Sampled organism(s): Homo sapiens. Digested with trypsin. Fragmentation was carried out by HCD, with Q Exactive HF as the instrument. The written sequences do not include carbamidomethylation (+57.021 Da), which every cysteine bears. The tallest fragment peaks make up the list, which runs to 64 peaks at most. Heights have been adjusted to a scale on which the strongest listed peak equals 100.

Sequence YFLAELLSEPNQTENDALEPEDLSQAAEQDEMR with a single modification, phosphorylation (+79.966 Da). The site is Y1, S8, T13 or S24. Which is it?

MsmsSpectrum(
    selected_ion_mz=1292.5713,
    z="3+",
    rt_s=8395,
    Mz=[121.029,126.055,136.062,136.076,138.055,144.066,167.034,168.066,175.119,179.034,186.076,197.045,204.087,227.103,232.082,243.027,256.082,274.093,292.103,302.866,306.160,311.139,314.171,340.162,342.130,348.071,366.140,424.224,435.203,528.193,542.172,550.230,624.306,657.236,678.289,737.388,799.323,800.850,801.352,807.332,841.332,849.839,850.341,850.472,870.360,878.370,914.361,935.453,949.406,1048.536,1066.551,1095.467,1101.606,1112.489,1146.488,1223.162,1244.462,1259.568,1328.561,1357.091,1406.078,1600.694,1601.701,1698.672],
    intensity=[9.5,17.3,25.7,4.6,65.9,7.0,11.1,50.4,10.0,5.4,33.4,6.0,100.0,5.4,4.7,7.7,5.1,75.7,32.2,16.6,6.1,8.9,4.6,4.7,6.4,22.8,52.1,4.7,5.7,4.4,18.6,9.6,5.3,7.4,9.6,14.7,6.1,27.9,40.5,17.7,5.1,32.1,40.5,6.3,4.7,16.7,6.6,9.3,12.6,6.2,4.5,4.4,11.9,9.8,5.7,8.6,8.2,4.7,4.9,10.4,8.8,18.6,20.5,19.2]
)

There is a fit between y14^2+ at 849.839, y10 at 1244.462 and y14 at 1698.672 and S24, and none between y14^2+ at 849.839, y10 at 1244.462 and y14 at 1698.672 and T13. Ion(s) y14^2+ at 849.839, y10 at 1244.462 and y14 at 1698.672: match for S24, no match for S8. ion(s): b6 at 737.388, y14^2+ at 849.839 and y14 at 1698.672 | fits: S24 | does not fit: Y1. Modified at S24: YFLAELLSEPNQTENDALEPEDLS[Phospho]QAAEQDEMR.

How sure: 99%
Peak labels: 136.076 is Y immonium | 175.119 is y1 | 306.160 is y2 | 311.139 is b2 | 314.171 is LAE internal | 340.162 is PNQ internal | 342.130 is PED internal | 424.224 is b3 | 435.203 is y3 | 550.230 is y4 | 624.306 is b5 | 678.289 is y5 | 737.388 is b6 | 800.850 is y14-H3PO4^2+ | 801.352 is y14-H3PO4^2+ iso1 | 807.332 is y6 | 841.332 is y14-NH3^2+ | 849.839 is y14^2+ | 850.341 is y14^2+ iso1 | 850.472 is b7 | 878.370 is y7 | 914.361 is y15^2+ | 949.406 is y8 | 1048.536 is b9-H2O | 1066.551 is b9 | 1146.488 is y10-H3PO4 | 1244.462 is y10 | 1259.568 is y11-H3PO4 | 1600.694 is y14-H3PO4 | 1601.701 is y14-H3PO4 iso1 | 1698.672 is y14